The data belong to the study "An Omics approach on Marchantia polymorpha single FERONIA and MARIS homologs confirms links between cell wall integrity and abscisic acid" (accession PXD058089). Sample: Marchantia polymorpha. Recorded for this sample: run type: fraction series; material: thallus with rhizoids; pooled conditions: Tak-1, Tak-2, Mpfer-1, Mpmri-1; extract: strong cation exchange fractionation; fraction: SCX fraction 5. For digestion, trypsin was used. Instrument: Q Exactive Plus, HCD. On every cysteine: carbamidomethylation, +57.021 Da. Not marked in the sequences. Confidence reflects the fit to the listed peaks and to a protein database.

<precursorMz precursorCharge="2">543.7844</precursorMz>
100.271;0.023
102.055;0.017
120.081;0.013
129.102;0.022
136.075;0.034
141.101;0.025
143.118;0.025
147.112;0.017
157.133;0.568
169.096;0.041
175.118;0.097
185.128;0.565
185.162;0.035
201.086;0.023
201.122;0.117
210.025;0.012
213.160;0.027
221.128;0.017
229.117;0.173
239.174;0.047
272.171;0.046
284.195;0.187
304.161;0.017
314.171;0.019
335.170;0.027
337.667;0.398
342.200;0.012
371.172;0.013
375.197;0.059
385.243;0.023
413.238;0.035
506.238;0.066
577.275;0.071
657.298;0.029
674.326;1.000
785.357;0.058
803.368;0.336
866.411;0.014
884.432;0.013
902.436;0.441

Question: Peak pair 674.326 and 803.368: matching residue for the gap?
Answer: They sit 129.042 apart, and that matches glutamate (E) (residue mass 129.043).

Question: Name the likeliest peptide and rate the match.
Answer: AIVEPAMAER (prob. 0.99)

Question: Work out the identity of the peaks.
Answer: 102.055 imm. E, 141.101 int PA-CO, 157.133 a2, 169.096 int PA, 175.118 y1, 185.128 b2, 185.162 int IV-CO, 201.086 int AE, 201.122 int VE-CO, 213.160 int IV, 229.117 int VE, 284.195 b3, 304.161 y2, 337.667 y6++, 342.200 int IVE, 371.172 int PAMA, 375.197 y3, 385.243 a4, 413.238 b4, 506.238 y4, 577.275 y5, 657.298 y6-NH3, 674.326 y6, 785.357 y7-H2O, 803.368 y7, 884.432 y8-H2O, 902.436 y8

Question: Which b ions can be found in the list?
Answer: b2, b3 and b4.

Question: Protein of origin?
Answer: FAD/NAD(P)-binding domain-containing protein (AXG93_3833s1250, A0A176VN79), residues 48 to 57.

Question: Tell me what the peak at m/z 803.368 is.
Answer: The signal at m/z 803.368 is annotated y7: the last 7 residues (EPAMAER), charge 1+.